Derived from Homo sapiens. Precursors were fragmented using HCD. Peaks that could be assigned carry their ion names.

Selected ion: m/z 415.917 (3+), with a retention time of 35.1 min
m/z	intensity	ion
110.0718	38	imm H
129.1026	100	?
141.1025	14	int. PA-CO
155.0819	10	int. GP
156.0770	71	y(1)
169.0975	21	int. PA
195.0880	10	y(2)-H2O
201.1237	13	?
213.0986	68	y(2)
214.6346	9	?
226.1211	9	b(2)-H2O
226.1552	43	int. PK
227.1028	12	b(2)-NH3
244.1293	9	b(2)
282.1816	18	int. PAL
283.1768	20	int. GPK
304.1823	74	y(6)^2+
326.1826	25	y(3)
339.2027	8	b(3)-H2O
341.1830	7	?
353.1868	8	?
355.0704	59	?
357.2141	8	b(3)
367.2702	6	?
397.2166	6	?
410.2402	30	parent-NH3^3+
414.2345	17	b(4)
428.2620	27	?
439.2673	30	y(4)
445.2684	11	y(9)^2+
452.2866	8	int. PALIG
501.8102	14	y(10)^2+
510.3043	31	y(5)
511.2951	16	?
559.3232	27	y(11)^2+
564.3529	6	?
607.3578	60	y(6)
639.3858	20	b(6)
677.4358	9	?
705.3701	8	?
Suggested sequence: KDLGPKPALIGH
Confidence in the match: almost certain, 99%
Mods: none
Formula: C57H96N16O15
Calculated mass: 1244.7241 Da
Explained intensity: 72%
Cleavages seen: 10 of 11
Protein match: Glycerophosphodiester phosphodiesterase domain-containing protein 5 (GDPD5, Q8WTR4)
Location: 222-233
Taxon: Homo sapiens
Precursor neutral mass: 1244.729 Da
Residues whose order the peaks leave open: P5-K6